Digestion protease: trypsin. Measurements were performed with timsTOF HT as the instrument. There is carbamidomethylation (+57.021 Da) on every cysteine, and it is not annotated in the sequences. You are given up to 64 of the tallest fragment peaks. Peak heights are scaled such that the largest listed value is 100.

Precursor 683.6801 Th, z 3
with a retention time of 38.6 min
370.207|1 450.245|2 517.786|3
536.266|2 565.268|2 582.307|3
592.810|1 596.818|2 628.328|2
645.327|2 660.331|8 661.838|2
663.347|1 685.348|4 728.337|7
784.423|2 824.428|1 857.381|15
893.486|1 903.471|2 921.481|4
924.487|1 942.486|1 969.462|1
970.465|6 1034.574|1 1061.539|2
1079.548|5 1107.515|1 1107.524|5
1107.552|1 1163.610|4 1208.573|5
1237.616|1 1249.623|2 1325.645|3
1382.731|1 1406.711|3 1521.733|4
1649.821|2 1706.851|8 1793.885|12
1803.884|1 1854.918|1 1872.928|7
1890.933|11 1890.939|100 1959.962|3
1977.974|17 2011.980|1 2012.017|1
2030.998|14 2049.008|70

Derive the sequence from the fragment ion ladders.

A neutral mass of 2048.018 Da follows from the precursor at m/z 683.6801 with charge 3+.

With water plus a proton (19.018) as the starting point, the y ladder from the C-terminus reads:
y 450.245: +431.227 = a gap (residues unknown)
y 565.268: +115.023 = D
y 728.337: +163.069 = Y
y 857.381: +129.044 = E
y 970.465: +113.084 = L/I
y 1107.524: +137.059 = H
y 1208.573: +101.049 = T
y 1406.711: +198.138 = tentatively V + V
y 1521.733: +115.022 = D
y 1649.821: +128.088 = K
y 1706.851: +57.030 = G
y 1793.885: +87.034 = S
y 1890.933: +97.048 = P
y 1977.974: +87.041 = S
From the end of the y ladder to the whole peptide (MH+): 71.05 = A

Start at 1.007 (a proton) and follow the b series from the N-terminus:
b 942.486: +941.479 = a gap (residues unknown)
b 1079.548: +137.062 = H

The steps fix ASPSGKD<gap 198.138>THLEYD<gap 431.227>, where a mass stands for residues that they leave open. L = Leu or Ile.

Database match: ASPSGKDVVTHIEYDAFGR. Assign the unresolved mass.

198.138: VV, 198.137 by calculation
431.227: AFGR, 431.228 by calculation
The peptide's calculated mass is 2047.996 Da.

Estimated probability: 0.99
Ions assigned:
370.207	internal-PSGK
450.245	y4
565.268	y5
596.818	b12^2
728.337	y6
857.381	y7
924.487	b10-18
942.486	b10
970.465	y8
1061.539	b11-18
1079.548	b11
1107.524	y9
1208.573	y10
1406.711	y12
1521.733	y13
1649.821	y14
1706.851	y15
1793.885	y16
1872.928	y17-18
1890.933	y17
1959.962	y18-18
1977.974	y18
2049.008	p